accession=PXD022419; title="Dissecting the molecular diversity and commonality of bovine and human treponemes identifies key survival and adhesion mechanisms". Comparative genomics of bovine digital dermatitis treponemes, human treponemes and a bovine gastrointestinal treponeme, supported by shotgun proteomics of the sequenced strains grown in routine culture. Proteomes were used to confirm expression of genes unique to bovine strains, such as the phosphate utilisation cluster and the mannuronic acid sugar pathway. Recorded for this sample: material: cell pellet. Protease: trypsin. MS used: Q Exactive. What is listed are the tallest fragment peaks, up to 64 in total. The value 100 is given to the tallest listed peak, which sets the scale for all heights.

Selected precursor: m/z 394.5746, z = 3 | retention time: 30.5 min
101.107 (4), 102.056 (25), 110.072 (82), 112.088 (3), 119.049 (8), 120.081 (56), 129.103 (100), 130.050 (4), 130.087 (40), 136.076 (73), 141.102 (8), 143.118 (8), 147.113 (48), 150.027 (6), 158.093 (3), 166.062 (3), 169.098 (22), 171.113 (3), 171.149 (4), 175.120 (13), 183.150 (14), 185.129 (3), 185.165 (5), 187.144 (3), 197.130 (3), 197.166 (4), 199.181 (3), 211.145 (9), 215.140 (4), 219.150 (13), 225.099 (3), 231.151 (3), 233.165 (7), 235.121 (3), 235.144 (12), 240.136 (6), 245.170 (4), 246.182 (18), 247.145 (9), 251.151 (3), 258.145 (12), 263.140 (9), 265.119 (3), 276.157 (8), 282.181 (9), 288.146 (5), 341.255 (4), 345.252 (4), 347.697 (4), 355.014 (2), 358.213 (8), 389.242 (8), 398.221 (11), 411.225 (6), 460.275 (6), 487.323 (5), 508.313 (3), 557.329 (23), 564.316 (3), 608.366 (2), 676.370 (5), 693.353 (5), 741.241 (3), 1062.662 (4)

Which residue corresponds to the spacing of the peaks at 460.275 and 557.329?
Peak-to-peak difference 97.054; matches proline (P), residue mass 97.053.

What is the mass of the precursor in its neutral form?
Multiplying (m/z − 1.00728) by 3 gives a neutral mass of 1180.702 Da.

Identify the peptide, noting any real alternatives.
KVFIHPALEK
P(correct): 99%

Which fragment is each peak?
y1	147.11
y2	276.16
y3	389.24
y4	460.28
y5	557.33
y6++	347.70
y1-H2O	129.10
y1-NH3	130.09
y2-H2O	258.15
y6-H2O	676.37
b2-NH3	211.15
b3-NH3	358.21
b5-NH3	608.37
a1	101.11
int PAL	282.18
int FIH	398.22
int PALE	411.23
imm. E	102.06
imm. H	110.07
imm. F	120.08

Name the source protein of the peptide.
AAA family ATPase (FUT82_07775, A0A0B7GPG1, Treponema phagedenis), residues 218 to 227.

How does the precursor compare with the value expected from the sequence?
Against the calculated m/z of 394.5729, the error is +4.3 ppm.

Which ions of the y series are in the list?
y1, y2, y3, y4, y5 and y6.

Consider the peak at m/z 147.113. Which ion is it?
The peak at m/z 147.113 comes from y1, that is, the last residue (K), charge 1+.